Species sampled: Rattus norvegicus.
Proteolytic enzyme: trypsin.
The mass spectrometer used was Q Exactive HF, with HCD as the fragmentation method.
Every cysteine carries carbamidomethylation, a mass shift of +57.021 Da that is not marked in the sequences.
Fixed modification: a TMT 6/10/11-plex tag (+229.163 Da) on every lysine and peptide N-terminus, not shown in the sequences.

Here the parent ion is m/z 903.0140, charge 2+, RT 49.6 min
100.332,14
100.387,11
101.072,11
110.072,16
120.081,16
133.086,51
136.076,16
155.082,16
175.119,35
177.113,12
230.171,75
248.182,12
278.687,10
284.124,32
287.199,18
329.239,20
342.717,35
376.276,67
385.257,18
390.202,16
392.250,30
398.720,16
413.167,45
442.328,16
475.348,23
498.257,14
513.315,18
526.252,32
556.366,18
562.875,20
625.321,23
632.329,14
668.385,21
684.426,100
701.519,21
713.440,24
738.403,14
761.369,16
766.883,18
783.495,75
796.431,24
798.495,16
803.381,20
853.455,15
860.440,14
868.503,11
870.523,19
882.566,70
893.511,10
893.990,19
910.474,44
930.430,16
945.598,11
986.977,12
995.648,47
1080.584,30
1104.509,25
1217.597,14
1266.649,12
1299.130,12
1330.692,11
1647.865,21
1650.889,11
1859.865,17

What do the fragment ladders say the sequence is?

The neutral mass of the precursor (m/z 903.0140, 2+) is 1804.013 Da.

y series, C-terminal end first, starting from the mass of water plus a proton (19.018):
y1 376.276: +357.258 = K(+229.16)
y2 475.348: +99.072 = V
y4 701.519: +226.171 = perhaps L/I + L/I
What remains between the final y ion and the whole peptide (MH+)? 1103.50 = a stretch of undetermined residues

b ions: N-terminus first, starting mass one proton (1.007):
b1 390.202: +389.195 = C(+57.02) with the terminal +229.16
b3 632.329: +242.127 = tentatively E + L/I, order unknown
b4 761.369: +129.040 = E
b5 860.440: +99.071 = V
b7 1104.509: +244.069 = tentatively D + E, or M(+15.99) + P, order unknown
b8 1217.597: +113.088 = L/I
b9 1330.692: +113.095 = L/I
The last b ion falls 456.32 short of MH+ minus water, which corresponds to tentatively K(+229.16) + V, order unknown

What the steps support is C<242.127>EV<244.069>LLVK; they leave the rest open. Mass does not tell L from I, so L stands for either.

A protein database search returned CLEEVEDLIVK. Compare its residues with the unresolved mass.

Gap 242.127 -> LE (242.127)
Gap 244.069 -> ED (244.070)
The peptide's calculated mass is 1804.006 Da.

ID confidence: 0.99
What each peak is: 376.276 -> y(1)+, 475.348 -> y(2)+, 701.519 -> y(4)+, 390.202 -> b(1)+, 632.329 -> b(3)+, 761.369 -> b(4)+, 860.440 -> b(5)+, 1104.509 -> b(7)+, 1217.597 -> b(8)+, 1330.692 -> b(9)+, 230.171 -> tag ion